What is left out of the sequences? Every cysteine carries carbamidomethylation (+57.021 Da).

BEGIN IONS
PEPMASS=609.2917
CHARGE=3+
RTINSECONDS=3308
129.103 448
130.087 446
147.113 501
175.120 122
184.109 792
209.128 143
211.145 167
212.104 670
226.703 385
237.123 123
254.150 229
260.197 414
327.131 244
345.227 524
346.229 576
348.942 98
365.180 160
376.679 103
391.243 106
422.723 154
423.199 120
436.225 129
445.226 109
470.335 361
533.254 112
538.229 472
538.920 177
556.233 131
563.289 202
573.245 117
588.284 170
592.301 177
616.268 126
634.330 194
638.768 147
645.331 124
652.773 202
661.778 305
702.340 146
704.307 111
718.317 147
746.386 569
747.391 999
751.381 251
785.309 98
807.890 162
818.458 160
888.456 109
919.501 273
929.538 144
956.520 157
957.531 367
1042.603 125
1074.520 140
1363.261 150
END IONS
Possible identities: {"QT(-h2o)PNDLTGEHSCIMLK": "85%", "anything else": "15%"}
Calculated monoisotopic mass: 1824.8499 Da
Precursor error: +1.9 ppm
Share of listed intensity explained: 43%
Protein match: RNA cytidine acetyltransferase (NAT10, Q9H0A0)
Location: 735-750
Protein's organism: Homo sapiens
Neutral mass: 1824.853 Da
Ions assigned: 129.103 (y1-H2O), 130.087 (y1-NH3), 147.113 (y1), 184.109 (a2), 212.104 (b2), 260.197 (y2), 327.131 (int PND), 391.243 (y3), 423.199 (b4), 538.229 (b5), 573.245 (b11-NH3(2+)), 588.284 (y10(2+)), 652.773 (b12-H2O(2+)), 661.778 (b12(2+)), 702.340 (y12(2+)), 718.317 (b13(2+)), 751.381 (y6), 807.890 (y14(2+)), 888.456 (y7), 1074.520 (y9)

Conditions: The specimen is from Homo sapiens. Recorded for this sample: strain: HEK293T; material: nuclear extract; extract: pull-down with biotinylated G4-containing core promoter DNA; treatment: vehicle (DMSO). The proteins were cleaved with trypsin. The fragmentation method was HCD, and the measurements were made on Orbitrap Exploris 480.